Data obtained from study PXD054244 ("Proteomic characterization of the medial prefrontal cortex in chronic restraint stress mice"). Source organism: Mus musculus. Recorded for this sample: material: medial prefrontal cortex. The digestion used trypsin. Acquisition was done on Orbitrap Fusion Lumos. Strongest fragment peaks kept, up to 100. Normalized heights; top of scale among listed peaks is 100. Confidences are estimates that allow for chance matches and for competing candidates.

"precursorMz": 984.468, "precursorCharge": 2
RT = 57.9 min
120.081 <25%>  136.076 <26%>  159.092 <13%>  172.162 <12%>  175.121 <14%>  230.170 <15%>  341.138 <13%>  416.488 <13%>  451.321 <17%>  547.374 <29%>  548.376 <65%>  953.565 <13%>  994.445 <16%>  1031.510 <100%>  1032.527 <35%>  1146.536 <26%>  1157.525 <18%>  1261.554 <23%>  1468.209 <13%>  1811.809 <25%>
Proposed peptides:
- (tmtpro)-GVMDDDGYFWFVGR: 0.90
Modified residues: a TMTpro tag on the N-terminus; Calculated monoisotopic mass: 1966.9208 Da; Explained intensity: 51%; Cleavages seen: 6 of 13; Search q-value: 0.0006; Organism: Mus musculus; Order taken from the database: G1-D4, F9-G13
Fragment ions: 120.08 (imm(F)) | 136.08 (imm(Y)) | 159.09 (imm(W)) | 175.12 (y1) | 994.45 (b7) | 1031.51 (y8) | 1146.54 (y9) | 1157.53 (b8) | 1261.55 (y10)